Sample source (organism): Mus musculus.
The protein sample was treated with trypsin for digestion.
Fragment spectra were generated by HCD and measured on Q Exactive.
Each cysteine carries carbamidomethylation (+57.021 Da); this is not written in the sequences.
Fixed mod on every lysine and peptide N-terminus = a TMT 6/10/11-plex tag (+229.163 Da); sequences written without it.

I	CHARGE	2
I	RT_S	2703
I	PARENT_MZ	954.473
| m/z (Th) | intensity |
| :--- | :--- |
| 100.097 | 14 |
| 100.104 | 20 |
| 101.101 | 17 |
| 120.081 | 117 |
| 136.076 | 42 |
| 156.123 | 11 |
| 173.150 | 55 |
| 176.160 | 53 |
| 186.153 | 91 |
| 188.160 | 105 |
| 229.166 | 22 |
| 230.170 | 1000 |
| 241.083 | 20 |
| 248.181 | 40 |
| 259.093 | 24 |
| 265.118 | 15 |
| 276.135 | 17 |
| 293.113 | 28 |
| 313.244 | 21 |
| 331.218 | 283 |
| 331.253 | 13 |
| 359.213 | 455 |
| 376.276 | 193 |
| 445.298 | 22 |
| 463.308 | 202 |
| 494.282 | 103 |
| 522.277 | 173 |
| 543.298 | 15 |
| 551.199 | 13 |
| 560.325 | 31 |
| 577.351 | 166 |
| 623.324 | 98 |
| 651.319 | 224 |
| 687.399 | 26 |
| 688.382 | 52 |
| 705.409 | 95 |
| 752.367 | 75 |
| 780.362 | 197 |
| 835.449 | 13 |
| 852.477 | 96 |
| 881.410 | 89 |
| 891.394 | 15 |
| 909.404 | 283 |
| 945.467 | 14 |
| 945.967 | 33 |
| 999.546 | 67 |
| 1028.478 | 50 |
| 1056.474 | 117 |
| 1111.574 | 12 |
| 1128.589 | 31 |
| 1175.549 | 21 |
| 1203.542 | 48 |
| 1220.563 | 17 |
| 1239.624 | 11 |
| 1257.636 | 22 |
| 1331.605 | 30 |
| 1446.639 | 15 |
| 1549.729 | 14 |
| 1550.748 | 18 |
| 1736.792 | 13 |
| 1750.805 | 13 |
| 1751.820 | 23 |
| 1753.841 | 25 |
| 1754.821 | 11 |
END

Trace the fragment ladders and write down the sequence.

The 2+ precursor at m/z 954.473 corresponds to a neutral mass of 1906.931 Da.

For the y series, read from the C-terminus and start from water plus a proton (19.018):
y1 376.276: +357.258 = K(+229.16)
y2 463.308: +87.032 = S
y3 577.351: +114.043 = N
y4 705.409: +128.058 = Q
y5 852.477: +147.068 = F
y6 999.546: +147.069 = F
y7 1128.589: +129.043 = E
y8 1257.636: +129.047 = E
y10 1549.729: +292.093 = a gap consistent with E + Y
Going from the last y ion to the whole peptide (MH+): 358.21 = E with the terminal +229.16

b-ion series, N-terminus onward, starting at 1.007 (a proton):
b1 359.213: +358.206 = E with the terminal +229.16
b2 522.277: +163.064 = Y
b3 651.319: +129.042 = E
b4 780.362: +129.043 = E
b5 909.404: +129.042 = E
b6 1056.474: +147.070 = F
b7 1203.542: +147.068 = F
b8 1331.605: +128.063 = Q
Final b -> MH+ less water: 558.32 = an unassigned stretch

Peptide matched to the spectrum: EYEEEFFQNSK, computed mass 1906.935 Da.

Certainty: 0.99
Identified fragments:
120.081 immonium F
136.076 immonium Y
230.170 cleaved tag
241.083 int. EE-H2O
259.093 int. EE
265.118 int. YE-CO
276.135 int. FQ
293.113 int. YE
331.218 a1
359.213 b1
376.276 y1
445.298 y2-H2O
463.308 y2
494.282 a2
522.277 b2
551.199 int. YEEE
560.325 y3-NH3
577.351 y3
623.324 a3
651.319 b3
687.399 y4-H2O
688.382 y4-NH3
705.409 y4
752.367 a4
780.362 b4
835.449 y5-NH3
852.477 y5
881.410 a5
891.394 b5-H2O
909.404 b5
945.467 prec-H2O++
945.967 prec-NH3++
999.546 y6
1028.478 a6
1056.474 b6
1128.589 y7
1175.549 a7
1203.542 b7
1239.624 y8-H2O
1257.636 y8
1331.605 b8
1549.729 y10